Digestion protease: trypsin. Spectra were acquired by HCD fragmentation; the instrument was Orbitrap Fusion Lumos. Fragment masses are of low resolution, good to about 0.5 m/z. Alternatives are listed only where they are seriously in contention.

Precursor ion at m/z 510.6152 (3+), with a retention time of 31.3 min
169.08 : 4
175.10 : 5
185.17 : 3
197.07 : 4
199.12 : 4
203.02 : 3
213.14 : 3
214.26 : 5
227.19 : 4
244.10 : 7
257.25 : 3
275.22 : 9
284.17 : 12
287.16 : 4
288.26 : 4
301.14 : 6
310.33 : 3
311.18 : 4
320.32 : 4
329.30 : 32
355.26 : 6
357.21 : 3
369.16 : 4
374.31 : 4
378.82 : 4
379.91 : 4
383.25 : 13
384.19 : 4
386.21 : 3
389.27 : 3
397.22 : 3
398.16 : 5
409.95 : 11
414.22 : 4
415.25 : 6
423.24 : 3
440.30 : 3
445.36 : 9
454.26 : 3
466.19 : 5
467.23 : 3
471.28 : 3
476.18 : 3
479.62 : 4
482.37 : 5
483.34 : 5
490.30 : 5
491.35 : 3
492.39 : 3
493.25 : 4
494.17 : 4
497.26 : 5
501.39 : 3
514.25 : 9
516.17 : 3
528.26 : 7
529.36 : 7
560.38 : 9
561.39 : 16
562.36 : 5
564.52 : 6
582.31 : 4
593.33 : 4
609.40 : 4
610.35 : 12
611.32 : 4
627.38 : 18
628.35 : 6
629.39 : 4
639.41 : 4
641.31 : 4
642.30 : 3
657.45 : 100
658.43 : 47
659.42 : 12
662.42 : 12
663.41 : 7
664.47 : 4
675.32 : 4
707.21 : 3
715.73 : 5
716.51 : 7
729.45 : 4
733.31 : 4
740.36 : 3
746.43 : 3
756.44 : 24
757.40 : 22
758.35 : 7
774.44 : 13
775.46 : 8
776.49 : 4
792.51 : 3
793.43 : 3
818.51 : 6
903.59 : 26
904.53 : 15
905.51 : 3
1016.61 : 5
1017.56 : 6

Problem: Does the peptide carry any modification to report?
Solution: No, nothing to report.

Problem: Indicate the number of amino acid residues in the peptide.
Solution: 14 residues long.

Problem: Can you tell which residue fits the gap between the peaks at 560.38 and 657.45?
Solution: The spacing of 97.07 matches proline (P), whose residue mass is 97.05.

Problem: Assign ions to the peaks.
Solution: y2 275.22; y3 374.31; y4 445.36; y5 560.38; y6 657.45; y6²⁺ 329.30; y8 903.59; y9 1016.61; b2 214.26; b4 386.21; b5 514.25; b6 627.38; b7 774.44; y6-H2O 639.41; b5-NH3 497.26; b6-NH3 610.35; y7 or b7-H2O 756.44; b6-NH3 13C 611.32; y6 13C 658.43; b7 13C 775.46; y8 13C 904.53

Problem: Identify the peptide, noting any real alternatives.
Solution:
1. VNGDQLFVPDAVKK (confidence 99%)